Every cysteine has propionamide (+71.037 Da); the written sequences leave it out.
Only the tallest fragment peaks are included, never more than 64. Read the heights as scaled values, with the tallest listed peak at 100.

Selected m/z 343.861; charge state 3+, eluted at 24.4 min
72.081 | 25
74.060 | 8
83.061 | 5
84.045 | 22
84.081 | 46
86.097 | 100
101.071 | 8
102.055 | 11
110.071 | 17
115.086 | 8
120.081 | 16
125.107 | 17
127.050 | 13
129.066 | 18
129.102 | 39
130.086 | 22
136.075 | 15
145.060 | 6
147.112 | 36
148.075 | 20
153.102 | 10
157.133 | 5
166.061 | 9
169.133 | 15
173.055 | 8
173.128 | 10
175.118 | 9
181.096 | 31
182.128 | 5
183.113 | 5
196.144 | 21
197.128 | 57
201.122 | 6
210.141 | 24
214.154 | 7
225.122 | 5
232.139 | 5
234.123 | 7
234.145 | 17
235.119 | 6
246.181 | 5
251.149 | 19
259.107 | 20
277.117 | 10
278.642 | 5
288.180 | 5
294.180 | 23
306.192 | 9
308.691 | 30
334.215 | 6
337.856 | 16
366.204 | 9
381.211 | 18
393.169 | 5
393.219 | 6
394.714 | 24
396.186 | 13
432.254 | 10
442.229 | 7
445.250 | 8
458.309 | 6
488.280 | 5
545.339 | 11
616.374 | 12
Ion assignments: 147.112 y1 +K, 74.060 y1^2, 432.254 y3 +RE, 545.339 y4 +L, 616.374 y5 +A, 308.691 y5^2, 366.204 y6^2 +D, 394.714 y7^2 +G, 442.229 b8^2, 129.102 y1-H2O, 130.086 y1-NH3, 225.122 b2-NH3, 396.186 b4-H2O, 101.071 a1, 214.154 a2, 337.856 parent-H2O^3, 84.045 imm. E-H2O, 84.081 imm. K-NH3, 86.097 imm. L/I, 102.055 imm. E
Top hit: QIGDALREK, 99%
Modifications: none | Formula: C43H76N14O15 | Matched intensity: 44% | Bonds covered: 6 of 8 | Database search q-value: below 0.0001 | Protein match: Alpha-aminoadipic semialdehyde dehydrogenase (ALDH7A1, P49419) | Residues: 116-124 | Taxon: Homo sapiens | Measured neutral mass: 1028.561 Da | Order not fixed by the main ion series: Q1-I2, R7-E8

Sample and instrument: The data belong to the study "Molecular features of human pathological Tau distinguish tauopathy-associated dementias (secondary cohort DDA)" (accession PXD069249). This one is from Homo sapiens. The sample was digested using trypsin. Instrument: Q Exactive HF; fragmentation: HCD.